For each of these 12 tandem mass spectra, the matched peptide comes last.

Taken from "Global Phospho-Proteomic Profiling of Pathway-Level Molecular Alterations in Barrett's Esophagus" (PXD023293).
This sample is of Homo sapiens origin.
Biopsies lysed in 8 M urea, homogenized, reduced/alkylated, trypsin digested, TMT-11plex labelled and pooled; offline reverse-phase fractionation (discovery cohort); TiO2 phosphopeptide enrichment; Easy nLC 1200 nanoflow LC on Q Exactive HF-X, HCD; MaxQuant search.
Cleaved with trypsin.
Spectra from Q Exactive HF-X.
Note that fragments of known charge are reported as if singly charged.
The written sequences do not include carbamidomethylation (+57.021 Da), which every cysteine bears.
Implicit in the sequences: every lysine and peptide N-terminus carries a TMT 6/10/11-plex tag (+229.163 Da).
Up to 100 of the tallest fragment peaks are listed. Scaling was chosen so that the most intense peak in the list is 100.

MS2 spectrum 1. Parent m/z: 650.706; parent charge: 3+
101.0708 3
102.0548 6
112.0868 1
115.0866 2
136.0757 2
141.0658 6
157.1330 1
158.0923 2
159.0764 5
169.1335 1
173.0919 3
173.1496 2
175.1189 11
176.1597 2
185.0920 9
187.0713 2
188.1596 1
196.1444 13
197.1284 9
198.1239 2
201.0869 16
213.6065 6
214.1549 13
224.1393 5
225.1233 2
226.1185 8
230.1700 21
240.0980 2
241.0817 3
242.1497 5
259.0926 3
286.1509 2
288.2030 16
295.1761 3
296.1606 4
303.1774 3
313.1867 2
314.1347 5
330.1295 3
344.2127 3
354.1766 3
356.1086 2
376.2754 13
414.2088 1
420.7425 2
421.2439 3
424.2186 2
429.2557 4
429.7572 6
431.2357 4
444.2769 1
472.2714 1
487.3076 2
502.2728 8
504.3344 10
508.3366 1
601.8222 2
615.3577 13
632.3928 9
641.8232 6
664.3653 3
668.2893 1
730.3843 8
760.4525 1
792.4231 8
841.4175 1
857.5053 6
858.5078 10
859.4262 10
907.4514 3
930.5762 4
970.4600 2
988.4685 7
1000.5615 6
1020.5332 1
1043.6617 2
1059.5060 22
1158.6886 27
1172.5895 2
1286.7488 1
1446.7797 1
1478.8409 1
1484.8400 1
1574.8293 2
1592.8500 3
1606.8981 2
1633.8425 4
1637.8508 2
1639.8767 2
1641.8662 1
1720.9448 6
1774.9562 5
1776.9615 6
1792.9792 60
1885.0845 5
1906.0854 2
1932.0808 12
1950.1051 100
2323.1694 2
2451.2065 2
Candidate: NQTKLDQCQK (90%)
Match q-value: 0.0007 | Source protein: Microtubule-actin cross-linking factor 1, isoforms 1/2/3/4/5 (MACF1, Q9UPN3) | Residues: 1329-1338 | Neutral mass: 1949.096 Da
Identified fragments:
mz,ion
376.2754,y1
504.3344,y2
664.3653,y3
792.4231,y4
907.4514,y5
1020.5332,y6
1478.8409,y8
1606.8981,y9
344.2127,b1
472.2714,b2
930.5762,b4
1043.6617,b5
1158.6886,b6
1286.7488,b7
1446.7797,b8
1574.8293,b9
487.3076,y2-NH3
444.2769,a2
1950.1051,precursor
101.0708,imm(Q)
230.1700,tag ion

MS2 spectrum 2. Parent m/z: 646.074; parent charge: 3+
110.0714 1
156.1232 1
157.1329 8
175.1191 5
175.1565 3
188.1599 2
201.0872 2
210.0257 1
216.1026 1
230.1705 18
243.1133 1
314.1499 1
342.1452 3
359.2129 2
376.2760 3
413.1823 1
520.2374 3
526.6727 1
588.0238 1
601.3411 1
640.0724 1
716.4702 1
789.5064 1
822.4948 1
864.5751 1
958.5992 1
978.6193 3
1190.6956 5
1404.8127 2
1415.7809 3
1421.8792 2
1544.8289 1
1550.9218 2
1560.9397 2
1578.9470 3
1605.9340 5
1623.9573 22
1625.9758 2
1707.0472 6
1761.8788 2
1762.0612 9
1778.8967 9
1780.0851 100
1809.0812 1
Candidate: EKLENMKK (90%)
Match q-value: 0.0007 | Source protein: Potassium-transporting ATPase alpha chain 1 (ATP4A, P20648) | Residues: 41-48 | Neutral mass: 1935.200 Da
Identified fragments:
mz,ion
376.2760,y1
864.5751,y3
978.6193,y4
789.5064,y7²⁺
526.6727,y7³⁺
359.2129,b1
716.4702,b2
958.5992,b4
1560.9397,b7
640.0724,precursor-H2O³⁺
230.1705,tag ion

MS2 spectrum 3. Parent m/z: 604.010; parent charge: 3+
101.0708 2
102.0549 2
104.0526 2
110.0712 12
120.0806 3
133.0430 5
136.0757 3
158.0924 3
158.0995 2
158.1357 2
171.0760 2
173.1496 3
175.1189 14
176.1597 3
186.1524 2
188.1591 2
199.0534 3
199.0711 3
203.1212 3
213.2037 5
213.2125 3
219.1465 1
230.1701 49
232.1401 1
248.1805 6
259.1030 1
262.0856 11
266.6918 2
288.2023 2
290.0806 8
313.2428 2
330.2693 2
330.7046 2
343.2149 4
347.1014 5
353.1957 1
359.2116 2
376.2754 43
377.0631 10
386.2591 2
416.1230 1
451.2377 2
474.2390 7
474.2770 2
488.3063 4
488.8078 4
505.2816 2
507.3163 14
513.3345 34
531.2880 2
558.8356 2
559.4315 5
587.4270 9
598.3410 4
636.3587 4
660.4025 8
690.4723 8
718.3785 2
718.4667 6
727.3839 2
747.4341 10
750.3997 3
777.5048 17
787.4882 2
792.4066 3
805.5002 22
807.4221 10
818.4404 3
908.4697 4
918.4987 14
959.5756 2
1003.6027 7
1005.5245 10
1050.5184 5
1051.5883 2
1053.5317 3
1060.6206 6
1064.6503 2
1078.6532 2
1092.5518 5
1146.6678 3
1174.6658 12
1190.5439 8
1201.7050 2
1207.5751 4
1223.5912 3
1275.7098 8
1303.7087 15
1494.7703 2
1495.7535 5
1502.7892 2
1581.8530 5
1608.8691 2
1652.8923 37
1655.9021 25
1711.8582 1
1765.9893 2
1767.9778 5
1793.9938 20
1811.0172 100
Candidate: KMSPTGNEMK (99%)
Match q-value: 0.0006 | Source protein: Sciellin (SCEL, O95171) | Residues: 8-17 | Neutral mass: 1809.008 Da
Identified fragments:
mz,ion
376.2754,y1
507.3163,y2
636.3587,y3
750.3997,y4
807.4221,y5
908.4697,y6
1005.5245,y7
1092.5518,y8
1223.5912,y9
587.4270,b1
718.4667,b2
805.5002,b3
1003.6027,b5
1060.6206,b6
1174.6658,b7
1303.7087,b8
787.4882,b3-H2O
559.4315,a1
690.4723,a2
777.5048,a3
1146.6678,a7
1275.7098,a8
102.0549,imm(E)
104.0526,imm(M)
230.1701,tag ion

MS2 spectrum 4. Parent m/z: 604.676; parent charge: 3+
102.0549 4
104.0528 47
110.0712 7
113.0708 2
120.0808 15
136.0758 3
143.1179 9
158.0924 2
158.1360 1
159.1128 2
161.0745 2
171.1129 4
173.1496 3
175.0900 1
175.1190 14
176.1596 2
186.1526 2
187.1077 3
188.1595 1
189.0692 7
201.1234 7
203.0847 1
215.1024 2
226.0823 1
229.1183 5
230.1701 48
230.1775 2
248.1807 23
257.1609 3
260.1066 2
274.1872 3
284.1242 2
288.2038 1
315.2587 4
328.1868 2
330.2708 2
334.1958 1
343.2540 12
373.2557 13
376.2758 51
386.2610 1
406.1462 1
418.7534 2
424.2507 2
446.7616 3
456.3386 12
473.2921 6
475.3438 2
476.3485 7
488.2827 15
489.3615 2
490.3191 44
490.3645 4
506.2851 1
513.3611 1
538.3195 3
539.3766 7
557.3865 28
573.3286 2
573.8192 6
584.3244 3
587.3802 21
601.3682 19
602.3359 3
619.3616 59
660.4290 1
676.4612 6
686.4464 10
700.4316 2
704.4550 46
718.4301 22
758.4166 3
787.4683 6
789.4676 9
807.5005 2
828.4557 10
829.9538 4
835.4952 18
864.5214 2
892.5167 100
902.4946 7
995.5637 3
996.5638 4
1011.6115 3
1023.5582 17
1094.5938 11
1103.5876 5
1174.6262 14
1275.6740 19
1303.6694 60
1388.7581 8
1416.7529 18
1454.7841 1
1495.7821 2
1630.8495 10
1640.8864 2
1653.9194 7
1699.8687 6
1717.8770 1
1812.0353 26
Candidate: LLTFMGMAVENK (99%)
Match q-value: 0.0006 | Source protein: Eukaryotic translation initiation factor 3 subunit M (EIF3M, Q7L2H7) | Residues: 279-290 | Neutral mass: 1811.006 Da
Identified fragments:
mz,ion
376.2758,y1
490.3191,y2
619.3616,y3
718.4301,y4
789.4676,y5
343.2540,b1
456.3386,b2
557.3865,b3
704.4550,b4
835.4952,b5
892.5167,b6
1023.5582,b7
1094.5938,b8
473.2921,y2-NH3
602.3359,y3-NH3
902.4946,y6-H2O
539.3766,b3-H2O
686.4464,b4-H2O
315.2587,a1
676.4612,a4
807.5005,a5
864.5214,a6
995.5637,a7
143.1179,internal AV-CO
161.0745,internal MG-CO
171.1129,internal AV
175.0900,internal MA-CO
189.0692,internal MG
201.1234,internal VE-CO
203.0847,internal MA
229.1183,internal VE
260.1066,internal GMA
102.0549,imm(E)
104.0528,imm(M)
120.0808,imm(F)
230.1701,tag ion

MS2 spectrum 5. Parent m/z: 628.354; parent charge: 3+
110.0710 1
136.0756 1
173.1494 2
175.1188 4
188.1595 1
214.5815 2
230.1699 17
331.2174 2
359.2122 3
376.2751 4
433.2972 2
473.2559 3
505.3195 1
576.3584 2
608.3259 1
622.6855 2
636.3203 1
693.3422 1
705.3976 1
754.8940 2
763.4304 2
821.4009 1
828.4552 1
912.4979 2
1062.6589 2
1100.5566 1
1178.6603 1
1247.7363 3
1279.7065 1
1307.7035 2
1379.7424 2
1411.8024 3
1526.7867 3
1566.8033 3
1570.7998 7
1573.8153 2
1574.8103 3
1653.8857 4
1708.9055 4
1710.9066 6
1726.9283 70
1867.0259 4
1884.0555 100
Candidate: ENYGQKEAEK (90%)
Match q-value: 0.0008 | Source protein: Farnesyl pyrophosphate synthase (FDPS, P14324) | Residues: 354-363 | Neutral mass: 1882.040 Da
Identified fragments:
mz,ion
376.2751,y1
505.3195,y2
576.3584,y3
705.3976,y4
1062.6589,y5
1247.7363,y7
359.2122,b1
473.2559,b2
636.3203,b3
693.3422,b4
821.4009,b5
1178.6603,b6
1307.7035,b7
331.2174,a1
608.3259,a3
1279.7065,a7
622.6855,precursor-NH3³⁺
136.0756,imm(Y)
230.1699,tag ion

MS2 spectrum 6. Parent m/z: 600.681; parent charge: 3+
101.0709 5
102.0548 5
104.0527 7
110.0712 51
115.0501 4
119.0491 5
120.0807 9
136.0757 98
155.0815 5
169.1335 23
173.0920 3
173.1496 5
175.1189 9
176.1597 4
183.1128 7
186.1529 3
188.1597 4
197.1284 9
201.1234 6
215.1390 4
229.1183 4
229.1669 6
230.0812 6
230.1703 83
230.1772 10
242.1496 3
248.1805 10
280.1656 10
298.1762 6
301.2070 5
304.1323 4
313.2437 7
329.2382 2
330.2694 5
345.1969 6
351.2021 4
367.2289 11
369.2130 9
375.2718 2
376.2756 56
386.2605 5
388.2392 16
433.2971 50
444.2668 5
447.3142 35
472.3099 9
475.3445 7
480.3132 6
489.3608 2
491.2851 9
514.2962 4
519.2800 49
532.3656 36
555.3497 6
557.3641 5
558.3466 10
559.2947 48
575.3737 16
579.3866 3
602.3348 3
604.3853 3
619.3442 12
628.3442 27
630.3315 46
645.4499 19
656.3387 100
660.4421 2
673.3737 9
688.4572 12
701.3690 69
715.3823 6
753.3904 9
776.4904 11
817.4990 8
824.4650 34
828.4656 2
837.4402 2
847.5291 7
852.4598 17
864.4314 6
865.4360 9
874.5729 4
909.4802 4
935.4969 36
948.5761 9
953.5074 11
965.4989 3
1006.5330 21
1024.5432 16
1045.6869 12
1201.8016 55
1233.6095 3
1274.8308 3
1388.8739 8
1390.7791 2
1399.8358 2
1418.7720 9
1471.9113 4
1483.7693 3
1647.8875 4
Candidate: ASMHPVTAMLVGK (99%)
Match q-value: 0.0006 | Source protein: Leukotriene A-4 hydrolase (LTA4H, P09960) | Residues: 594-606 | Neutral mass: 1799.021 Da
Identified fragments:
mz,ion
376.2756,y1
433.2971,y2
532.3656,y3
645.4499,y4
776.4904,y5
847.5291,y6
948.5761,y7
301.2070,b1
388.2392,b2
519.2800,b3
656.3387,b4
753.3904,b5
852.4598,b6
953.5074,b7
1024.5432,b8
935.4969,b7-H2O
1006.5330,b8-H2O
491.2851,a3
628.3442,a4
824.4650,a6
280.1656,internal PVT-H2O
298.1762,internal PVT
304.1323,internal TAM
369.2130,internal PVTA
104.0527,imm(M)
110.0712,imm(H)
230.1703,tag ion

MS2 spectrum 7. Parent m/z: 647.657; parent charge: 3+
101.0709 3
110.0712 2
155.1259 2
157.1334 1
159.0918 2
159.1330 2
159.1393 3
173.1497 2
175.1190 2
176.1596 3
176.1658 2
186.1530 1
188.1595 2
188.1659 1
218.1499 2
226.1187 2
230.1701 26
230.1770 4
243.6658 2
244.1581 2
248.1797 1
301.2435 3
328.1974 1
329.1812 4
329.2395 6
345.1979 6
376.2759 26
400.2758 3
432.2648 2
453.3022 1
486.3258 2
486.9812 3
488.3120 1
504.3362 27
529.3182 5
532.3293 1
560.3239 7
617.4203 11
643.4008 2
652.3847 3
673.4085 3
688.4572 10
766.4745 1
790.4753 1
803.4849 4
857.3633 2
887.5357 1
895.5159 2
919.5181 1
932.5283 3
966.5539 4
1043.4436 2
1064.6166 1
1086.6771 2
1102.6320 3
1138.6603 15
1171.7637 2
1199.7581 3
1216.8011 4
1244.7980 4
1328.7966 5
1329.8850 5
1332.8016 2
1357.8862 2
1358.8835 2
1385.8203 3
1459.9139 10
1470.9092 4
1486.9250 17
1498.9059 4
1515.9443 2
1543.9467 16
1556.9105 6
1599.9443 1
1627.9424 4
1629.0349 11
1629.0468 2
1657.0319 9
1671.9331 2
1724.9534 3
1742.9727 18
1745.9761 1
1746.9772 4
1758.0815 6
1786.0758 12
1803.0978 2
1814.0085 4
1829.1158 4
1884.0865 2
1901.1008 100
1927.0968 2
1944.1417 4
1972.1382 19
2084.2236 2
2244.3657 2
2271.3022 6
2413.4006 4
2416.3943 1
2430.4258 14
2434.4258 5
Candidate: TTQIPQWCVEYMR (90%)
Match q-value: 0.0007 | Source protein: ATP-dependent RNA helicase DHX15 (DHX15, O43143) | Residues: 167-179 | Neutral mass: 1939.949 Da
Identified fragments:
mz,ion
175.1190,y1
857.3633,y6
1043.4436,y7
432.2648,b2
560.3239,b3
673.4085,b4
532.3293,a3
101.0709,imm(Q)
159.0918,imm(W)
230.1701,tag ion

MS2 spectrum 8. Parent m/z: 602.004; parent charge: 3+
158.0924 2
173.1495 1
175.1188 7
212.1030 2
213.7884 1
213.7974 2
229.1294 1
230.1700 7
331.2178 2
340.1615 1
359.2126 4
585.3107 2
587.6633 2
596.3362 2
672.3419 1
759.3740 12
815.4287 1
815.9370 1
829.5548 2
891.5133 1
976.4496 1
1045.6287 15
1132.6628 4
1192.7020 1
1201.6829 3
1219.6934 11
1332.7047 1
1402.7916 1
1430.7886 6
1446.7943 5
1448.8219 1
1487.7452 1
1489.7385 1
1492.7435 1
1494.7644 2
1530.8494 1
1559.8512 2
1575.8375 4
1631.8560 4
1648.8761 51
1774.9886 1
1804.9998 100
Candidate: ELKTDSSPNQAR (99%)
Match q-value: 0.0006 | Source protein: Polypyrimidine tract-binding protein 1 (PTBP1, P26599) | Residues: 135-146 | Neutral mass: 1802.990 Da
Identified fragments:
mz,ion
175.1188,y1
585.3107,y5
672.3419,y6
759.3740,y7
1332.7047,y10
359.2126,b1
829.5548,b3
1045.6287,b5
1132.6628,b6
1219.6934,b7
1430.7886,b9
158.0924,y1-NH3
229.1294,y2-NH3
1201.6829,b7-H2O
331.2178,a1
1402.7916,a9
340.1615,internal PNQ
230.1700,tag ion

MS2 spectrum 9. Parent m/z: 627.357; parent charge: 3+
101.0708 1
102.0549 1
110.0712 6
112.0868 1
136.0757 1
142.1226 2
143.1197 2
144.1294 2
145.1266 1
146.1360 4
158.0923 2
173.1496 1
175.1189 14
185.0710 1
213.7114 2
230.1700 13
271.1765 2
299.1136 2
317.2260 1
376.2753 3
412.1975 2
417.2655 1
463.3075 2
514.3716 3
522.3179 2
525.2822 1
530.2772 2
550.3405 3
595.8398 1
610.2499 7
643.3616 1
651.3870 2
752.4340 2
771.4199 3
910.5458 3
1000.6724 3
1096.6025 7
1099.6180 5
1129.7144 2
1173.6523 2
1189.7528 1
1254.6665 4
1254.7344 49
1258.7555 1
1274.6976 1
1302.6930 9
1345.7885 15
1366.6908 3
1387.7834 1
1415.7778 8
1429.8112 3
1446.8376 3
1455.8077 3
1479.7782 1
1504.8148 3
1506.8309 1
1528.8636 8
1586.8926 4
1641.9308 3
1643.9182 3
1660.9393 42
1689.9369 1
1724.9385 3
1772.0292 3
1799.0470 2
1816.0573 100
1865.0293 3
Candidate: GM(+15.99)TSEEKEILIR (90%)
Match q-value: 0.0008 | Source protein: Periostin (POSTN, Q15063) | Residues: 543-554 | Neutral mass: 1879.049 Da
Identified fragments:
mz,ion
175.1189,y1
514.3716,y4
1000.6724,y6
1129.7144,y7
1258.7555,y8
1345.7885,y9
1446.8376,y10
1366.6908,b8
1479.7782,b9
158.0923,y1-NH3
271.1765,y2-NH3
1429.8112,y10-NH3
1173.6523,b7-CH4SO
1302.6930,b8-CH4SO
1415.7778,b9-CH4SO
1528.8636,b10-CH4SO
102.0549,imm(E)
112.0868,imm(R-NH3)
230.1700,tag ion

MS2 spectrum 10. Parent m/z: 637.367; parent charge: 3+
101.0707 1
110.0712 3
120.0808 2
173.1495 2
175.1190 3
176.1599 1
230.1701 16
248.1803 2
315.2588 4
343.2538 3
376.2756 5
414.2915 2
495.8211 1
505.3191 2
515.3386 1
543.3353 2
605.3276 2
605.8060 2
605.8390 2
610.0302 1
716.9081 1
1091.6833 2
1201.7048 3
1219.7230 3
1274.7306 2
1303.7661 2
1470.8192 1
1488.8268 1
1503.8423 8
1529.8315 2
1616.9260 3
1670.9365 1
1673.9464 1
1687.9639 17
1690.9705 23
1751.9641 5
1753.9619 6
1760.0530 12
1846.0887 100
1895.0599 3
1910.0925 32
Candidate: IAEM(+15.99)ETQKEK (90%)
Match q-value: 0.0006 | Source protein: Structural maintenance of chromosomes protein 4 (SMC4, Q9NTJ3) | Residues: 334-343 | Neutral mass: 1909.079 Da
Identified fragments:
mz,ion
376.2756,y1
505.3191,y2
495.8211,y4²⁺
1091.6833,y5
343.2538,b1
414.2915,b2
543.3353,b3
1303.7661,y7-CH4SO
1503.8423,y9-CH4SO
1470.8192,b9-CH4SO
315.2588,a1
515.3386,a3
1910.0925,precursor
101.0707,imm(Q)
230.1701,tag ion

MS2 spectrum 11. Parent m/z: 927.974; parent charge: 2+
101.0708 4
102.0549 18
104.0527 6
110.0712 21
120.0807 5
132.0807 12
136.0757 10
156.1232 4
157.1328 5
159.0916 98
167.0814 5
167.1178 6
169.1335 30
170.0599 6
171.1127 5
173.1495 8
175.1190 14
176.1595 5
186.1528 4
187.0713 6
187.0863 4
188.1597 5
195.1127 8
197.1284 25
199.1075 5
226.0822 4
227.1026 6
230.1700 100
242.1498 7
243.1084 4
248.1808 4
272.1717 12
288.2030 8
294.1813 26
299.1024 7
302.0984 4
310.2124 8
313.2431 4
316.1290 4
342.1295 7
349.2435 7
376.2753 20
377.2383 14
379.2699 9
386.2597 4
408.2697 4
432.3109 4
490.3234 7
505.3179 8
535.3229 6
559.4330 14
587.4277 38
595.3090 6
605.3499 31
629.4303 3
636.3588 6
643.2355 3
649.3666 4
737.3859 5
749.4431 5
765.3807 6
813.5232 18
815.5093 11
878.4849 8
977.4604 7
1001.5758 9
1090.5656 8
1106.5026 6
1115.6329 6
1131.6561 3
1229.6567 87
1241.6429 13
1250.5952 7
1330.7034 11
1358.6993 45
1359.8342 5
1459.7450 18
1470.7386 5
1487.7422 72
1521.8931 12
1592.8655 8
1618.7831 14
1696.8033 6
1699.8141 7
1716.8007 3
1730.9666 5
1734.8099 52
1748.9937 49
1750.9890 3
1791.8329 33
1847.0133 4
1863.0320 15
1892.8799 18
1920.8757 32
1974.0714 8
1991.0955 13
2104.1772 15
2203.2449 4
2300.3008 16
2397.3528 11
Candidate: FLDCPDELMEK (90%)
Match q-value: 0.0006 | Source protein: Epidermal retinol dehydrogenase 2 (SDR16C5, Q8N3Y7) | Residues: 134-144 | Neutral mass: 1853.933 Da
Identified fragments:
mz,ion
376.2753,y1
505.3179,y2
636.3588,y3
749.4431,y4
878.4849,y5
1090.5656,y7
1250.5952,y8
377.2383,b1
490.3234,b2
605.3499,b3
765.3807,b4
977.4604,b6
1106.5026,b7
349.2435,a1
737.3859,a4
102.0549,imm(E)
104.0527,imm(M)
120.0807,imm(F)
230.1700,tag ion

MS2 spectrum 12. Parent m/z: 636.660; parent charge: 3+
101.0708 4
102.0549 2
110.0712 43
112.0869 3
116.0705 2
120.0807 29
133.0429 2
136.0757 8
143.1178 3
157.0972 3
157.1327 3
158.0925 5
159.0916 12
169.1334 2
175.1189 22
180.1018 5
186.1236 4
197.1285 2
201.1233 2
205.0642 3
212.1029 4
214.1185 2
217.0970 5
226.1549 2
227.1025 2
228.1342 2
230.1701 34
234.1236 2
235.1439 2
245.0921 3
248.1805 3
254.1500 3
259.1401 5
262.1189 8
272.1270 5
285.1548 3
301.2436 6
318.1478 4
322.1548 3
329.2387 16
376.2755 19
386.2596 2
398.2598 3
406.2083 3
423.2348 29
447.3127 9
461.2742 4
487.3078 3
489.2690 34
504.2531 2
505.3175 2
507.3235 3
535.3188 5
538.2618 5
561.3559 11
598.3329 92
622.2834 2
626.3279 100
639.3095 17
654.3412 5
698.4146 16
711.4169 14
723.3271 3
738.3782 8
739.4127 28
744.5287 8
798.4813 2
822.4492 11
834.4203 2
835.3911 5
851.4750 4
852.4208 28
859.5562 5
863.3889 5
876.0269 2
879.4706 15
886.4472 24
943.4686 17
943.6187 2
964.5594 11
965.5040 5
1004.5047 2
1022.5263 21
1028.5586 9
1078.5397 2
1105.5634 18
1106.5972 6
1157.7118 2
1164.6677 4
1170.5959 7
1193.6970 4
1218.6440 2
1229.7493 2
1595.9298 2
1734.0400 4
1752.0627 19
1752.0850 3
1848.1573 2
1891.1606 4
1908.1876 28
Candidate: VCHLM(+15.99)GINVTDFTR (99%)
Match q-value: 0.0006 | Source protein: Myosin-11 (MYH11, P35749) | Residues: 381-394 | Neutral mass: 1906.958 Da
Identified fragments:
mz,ion
175.1189,y1
423.2348,y3
538.2618,y4
639.3095,y5
738.3782,y6
852.4208,y7
965.5040,y8
1022.5263,y9
329.2387,b1
489.2690,b2
626.3279,b3
739.4127,b4
886.4472,b5
943.4686,b6
1170.5959,b8
158.0925,y1-NH3
259.1401,y2-NH3
406.2083,y3-NH3
622.2834,y5-NH3
835.3911,y7-NH3
1105.5634,y10-CH4SO
1218.6440,y11-CH4SO
822.4492,b5-CH4SO
879.4706,b6-CH4SO
1106.5972,b8-CH4SO
301.2436,a1
461.2742,a2
598.3329,a3
711.4169,a4
186.1236,internal NV-CO
201.1233,internal VT
205.0642,internal M(+15.99)G
214.1185,internal NV
228.1342,internal IN
285.1548,internal GIN
318.1478,internal LM(+15.99)G
110.0712,imm(H)
112.0869,imm(R-NH3)
120.0807,imm(F)
133.0429,imm(C(cam))
230.1701,tag ion